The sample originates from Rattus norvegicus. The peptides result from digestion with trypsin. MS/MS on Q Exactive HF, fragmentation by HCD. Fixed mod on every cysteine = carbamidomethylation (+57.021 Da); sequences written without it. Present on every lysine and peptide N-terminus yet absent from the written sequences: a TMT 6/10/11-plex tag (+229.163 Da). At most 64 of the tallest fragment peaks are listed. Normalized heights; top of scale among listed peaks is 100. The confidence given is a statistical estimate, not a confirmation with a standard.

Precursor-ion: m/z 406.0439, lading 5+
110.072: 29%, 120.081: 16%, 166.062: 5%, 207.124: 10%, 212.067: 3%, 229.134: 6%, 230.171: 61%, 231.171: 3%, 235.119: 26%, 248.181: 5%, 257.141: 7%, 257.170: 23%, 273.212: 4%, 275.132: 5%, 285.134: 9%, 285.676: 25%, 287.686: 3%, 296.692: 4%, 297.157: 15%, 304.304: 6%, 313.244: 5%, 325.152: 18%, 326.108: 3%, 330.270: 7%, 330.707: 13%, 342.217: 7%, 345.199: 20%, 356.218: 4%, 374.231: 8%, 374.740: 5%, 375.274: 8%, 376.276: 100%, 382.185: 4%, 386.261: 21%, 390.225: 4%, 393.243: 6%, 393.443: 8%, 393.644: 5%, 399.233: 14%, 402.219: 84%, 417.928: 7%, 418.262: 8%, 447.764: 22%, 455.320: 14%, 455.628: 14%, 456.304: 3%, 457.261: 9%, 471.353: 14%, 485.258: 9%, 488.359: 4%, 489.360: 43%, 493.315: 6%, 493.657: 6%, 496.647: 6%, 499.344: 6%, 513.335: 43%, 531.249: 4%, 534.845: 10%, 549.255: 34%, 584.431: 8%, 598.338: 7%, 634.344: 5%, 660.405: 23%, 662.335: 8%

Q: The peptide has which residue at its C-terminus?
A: The residue is lysine (K).

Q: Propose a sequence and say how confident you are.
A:
  N[Deamidated]GM[Oxidation]ILKPHFHK, probability 99%

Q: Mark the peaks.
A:
110.072,imm H
120.081,imm F
207.124,internal PH-CO
230.171,whole tag
235.119,internal PH
257.141,internal HF-CO
257.170,y2++
285.134,internal HF
330.707,y3++
345.199,b1
376.276,y1
382.185,internal PHF
393.243,p-CH4SO^5
393.443,p-CH4SO^5 M+1
393.644,p-CH4SO^5 M+2
399.233,y4++
402.219,b2
417.928,y6+++
418.262,y6+++ M+1
447.764,y5++
455.320,internal KP
455.628,y7+++
471.353,internal LK
485.258,b3-CH4SO
493.315,y8+++
513.335,y2
531.249,b3-H2O
549.255,b3
584.431,internal ILK
598.338,b4-CH4SO
634.344,a4
660.405,y3
662.335,b4

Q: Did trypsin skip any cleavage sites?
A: Count: 0.

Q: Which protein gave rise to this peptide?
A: Large ribosomal subunit protein eL13 (Rpl13, P41123), residues 6 to 16; the same sequence is also encoded elsewhere (other genes: 4).

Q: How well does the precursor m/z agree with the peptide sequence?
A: Theory gives m/z 406.0433; the error is then +1.4 ppm.